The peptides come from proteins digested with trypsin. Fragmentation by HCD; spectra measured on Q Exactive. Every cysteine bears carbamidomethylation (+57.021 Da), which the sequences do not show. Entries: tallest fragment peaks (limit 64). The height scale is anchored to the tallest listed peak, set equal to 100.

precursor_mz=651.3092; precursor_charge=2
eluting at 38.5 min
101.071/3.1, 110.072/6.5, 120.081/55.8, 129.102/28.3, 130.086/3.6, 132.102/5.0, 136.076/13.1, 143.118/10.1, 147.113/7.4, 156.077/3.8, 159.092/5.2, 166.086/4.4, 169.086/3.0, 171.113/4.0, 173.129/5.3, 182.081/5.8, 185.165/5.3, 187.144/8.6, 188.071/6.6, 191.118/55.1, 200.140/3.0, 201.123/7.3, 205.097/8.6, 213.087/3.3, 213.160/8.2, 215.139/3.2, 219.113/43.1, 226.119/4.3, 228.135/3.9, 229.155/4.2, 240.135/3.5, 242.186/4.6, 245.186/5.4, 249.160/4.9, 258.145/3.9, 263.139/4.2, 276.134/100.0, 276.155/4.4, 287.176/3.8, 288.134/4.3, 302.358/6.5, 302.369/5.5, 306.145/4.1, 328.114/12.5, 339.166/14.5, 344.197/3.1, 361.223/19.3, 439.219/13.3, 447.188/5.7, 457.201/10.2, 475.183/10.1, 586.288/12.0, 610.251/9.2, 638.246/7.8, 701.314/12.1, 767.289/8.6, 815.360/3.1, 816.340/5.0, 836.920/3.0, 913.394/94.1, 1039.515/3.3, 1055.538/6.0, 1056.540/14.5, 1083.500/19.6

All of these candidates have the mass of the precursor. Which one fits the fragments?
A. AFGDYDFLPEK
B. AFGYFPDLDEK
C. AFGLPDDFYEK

C, i.e. AFGLPDDFYEK.

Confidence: very strong, 99%
Ions assigned:
120.08 → imm(F)
129.10 → y1-H2O
130.09 → y1-NH3
136.08 → imm(Y)
143.12 → int(GL-CO)
147.11 → y1
171.11 → int(GL)
191.12 → a2
205.10 → int(FG)
213.09 → int(PD)
219.11 → b2
258.15 → y2-H2O
276.13 → b3
276.16 → y2
328.11 → int(PDD)
439.22 → y3
457.20 → y7 2+
475.18 → int(PDDF)
586.29 → y4
638.25 → int(PDDFY)
701.31 → y5
767.29 → int(PDDFYE)
816.34 → y6
913.39 → y7
1083.50 → y9